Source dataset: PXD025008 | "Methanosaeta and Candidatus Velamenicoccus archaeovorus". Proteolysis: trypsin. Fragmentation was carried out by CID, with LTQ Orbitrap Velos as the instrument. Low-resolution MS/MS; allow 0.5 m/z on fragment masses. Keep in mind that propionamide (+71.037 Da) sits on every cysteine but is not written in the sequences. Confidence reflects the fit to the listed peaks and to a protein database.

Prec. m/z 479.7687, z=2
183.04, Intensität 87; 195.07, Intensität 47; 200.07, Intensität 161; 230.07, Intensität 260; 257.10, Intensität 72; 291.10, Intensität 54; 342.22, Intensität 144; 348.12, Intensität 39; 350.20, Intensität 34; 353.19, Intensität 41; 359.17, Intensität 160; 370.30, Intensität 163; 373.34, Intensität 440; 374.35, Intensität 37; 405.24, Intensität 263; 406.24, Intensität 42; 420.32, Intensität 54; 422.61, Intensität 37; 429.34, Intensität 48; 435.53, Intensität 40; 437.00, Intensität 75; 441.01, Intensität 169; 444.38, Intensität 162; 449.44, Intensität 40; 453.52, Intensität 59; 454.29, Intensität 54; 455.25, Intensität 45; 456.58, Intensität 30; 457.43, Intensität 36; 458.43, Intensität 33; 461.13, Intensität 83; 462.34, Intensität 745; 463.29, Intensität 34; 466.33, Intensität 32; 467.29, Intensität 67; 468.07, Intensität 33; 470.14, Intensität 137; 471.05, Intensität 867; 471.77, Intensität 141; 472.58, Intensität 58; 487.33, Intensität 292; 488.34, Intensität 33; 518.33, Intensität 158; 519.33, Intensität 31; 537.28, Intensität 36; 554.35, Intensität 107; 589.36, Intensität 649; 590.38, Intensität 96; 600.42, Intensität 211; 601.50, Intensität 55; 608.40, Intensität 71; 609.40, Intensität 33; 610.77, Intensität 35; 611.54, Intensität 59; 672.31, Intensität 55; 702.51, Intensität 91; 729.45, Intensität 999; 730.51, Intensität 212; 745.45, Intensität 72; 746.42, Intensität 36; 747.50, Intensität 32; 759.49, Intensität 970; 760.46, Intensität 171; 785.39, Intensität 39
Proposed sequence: AQGIAIGNSK [99%]
Modifications: none | Error: -1.6 ppm | Bonds covered: 7 of 9 | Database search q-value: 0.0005
Matched peaks: 183.04 is b2-NH3, 200.07 is b2, 257.10 is b3, 342.22 is a4, 348.12 is y3, 353.19 is b4-NH3, 370.30 is b4, 405.24 is y4, 406.24 is y4 isotope, 444.38 is y9^2, 471.05 is prec-H2O^2, 518.33 is y5, 519.33 is y5 isotope, 537.28 is b6-NH3, 554.35 is b6, 589.36 is y6, 590.38 is y6 isotope, 702.51 is y7, 759.49 is y8, 760.46 is y8 isotope